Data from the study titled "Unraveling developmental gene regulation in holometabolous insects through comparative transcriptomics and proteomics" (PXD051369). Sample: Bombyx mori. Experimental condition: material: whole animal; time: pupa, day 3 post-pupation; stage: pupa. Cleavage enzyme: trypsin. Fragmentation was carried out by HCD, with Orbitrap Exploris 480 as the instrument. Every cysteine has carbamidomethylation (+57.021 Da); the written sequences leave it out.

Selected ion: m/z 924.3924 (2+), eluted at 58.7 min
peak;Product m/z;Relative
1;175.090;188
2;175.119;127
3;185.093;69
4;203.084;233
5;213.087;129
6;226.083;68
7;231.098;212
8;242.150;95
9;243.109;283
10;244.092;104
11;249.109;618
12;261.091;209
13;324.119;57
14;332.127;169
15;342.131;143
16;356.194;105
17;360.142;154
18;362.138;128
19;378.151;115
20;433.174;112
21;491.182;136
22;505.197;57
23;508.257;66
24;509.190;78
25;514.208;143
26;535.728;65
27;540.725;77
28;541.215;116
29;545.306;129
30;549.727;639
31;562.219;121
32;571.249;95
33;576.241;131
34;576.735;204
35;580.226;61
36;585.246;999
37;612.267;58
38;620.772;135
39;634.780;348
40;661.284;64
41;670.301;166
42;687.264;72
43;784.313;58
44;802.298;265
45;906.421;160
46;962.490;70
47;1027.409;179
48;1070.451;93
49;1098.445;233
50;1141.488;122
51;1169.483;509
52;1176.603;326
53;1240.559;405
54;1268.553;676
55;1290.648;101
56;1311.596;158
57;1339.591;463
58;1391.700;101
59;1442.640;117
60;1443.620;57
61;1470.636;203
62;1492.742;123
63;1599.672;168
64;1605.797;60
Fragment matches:
249.109	y2
378.151	y3
509.190	y4
580.226	y5
244.092	b2
687.264	b6
802.298	b7
1027.409	b9
514.208	b9²⁺
1098.445	b10
549.727	b10²⁺
1169.483	b11
585.246	b11²⁺
1268.553	b12
634.780	b12²⁺
1339.591	b13
670.301	b13²⁺
1470.636	b14
1599.672	b15
231.098	y2-H2O
360.142	y3-H2O
491.182	y4-H2O
562.219	y5-H2O
661.284	y6-H2O
226.083	b2-H2O
540.725	b10-H2O²⁺
541.215	b10-NH3²⁺
576.241	b11-H2O²⁺
576.735	b11-NH3²⁺
1070.451	a10
1141.488	a11
1240.559	a12
1311.596	a13
1442.640	a14
175.090	int AM-CO
185.093	int DP-CO
203.084	int AM
213.087	int DP
242.150	int AAV
261.091	int ME
332.127	int AME
362.138	int MET
433.174	int AMET
Candidate: DQGDDRDPQAAVAMETE (confidence 99%)
PTMs: none | Elemental formula: C72H114N22O33S | Mass error: +3.4 ppm | Explained intensity: 80% | Cleavages seen: 10 of 16 | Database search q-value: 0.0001 | Organism: Bombyx mori | Neutral mass: 1846.770 Da